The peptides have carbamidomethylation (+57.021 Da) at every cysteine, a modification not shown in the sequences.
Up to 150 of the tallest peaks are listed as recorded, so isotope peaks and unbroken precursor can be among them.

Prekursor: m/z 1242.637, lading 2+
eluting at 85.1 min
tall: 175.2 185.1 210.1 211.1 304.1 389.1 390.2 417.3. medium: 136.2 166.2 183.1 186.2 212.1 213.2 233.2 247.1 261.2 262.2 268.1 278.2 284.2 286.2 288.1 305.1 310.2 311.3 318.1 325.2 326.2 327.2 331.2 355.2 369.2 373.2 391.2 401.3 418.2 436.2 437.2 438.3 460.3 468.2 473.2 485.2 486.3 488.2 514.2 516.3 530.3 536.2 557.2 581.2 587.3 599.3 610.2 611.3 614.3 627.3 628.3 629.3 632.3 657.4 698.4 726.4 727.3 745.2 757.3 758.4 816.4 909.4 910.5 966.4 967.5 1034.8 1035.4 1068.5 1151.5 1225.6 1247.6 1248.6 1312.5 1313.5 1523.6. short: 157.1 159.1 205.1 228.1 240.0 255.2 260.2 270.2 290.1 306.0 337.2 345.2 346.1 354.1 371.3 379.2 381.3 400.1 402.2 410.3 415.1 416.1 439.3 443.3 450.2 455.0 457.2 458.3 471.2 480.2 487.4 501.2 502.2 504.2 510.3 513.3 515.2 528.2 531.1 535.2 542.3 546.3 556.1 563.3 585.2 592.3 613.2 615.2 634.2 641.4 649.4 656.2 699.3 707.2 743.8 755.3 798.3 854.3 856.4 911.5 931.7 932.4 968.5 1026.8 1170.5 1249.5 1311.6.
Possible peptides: {"VM(ox)GLPIVQGDFPM(ox)TGPGPQELIR": "very strong"}
Modifications: oxidation on M2 and oxidation on M13
Calculated mass: 2483.2553 Da
Intensity explained: 26%
Bond coverage: 15 of 22
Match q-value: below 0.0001
Taxon: Salmonella phage
Precursor neutral mass: 2483.259 Da
Residues whose order the peaks leave open: V1-M2, G9-F11, P12-T14, P16-G17, P18-Q19
Peak identities: y1-18 = 157.1, y1 = 175.2, b2 = 247.1, y2-18 = 270.2, b3-18 = 286.2, y2 = 288.1, b3 = 304.1, a4 = 389.1, b4-17 = 400.1, y3 = 401.3, b4 = 417.3, b4+i = 418.2, a5 = 486.3, b5 = 514.2, y4 = 530.3, b6 = 627.3, a7 = 698.4, b7 = 726.4, y6 = 755.3, b8 = 854.3, y8 = 909.4, y9 = 966.4, y12 = 1311.6

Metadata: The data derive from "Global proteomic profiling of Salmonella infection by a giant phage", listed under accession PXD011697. Taxon: Salmonella phage SPN3US. Recorded for this sample: material: cells; medium: M9CA medium with glucose. The proteins were cleaved with trypsin. The instrument used was Orbitrap Fusion Lumos. Fragment tolerance: 0.5 m/z.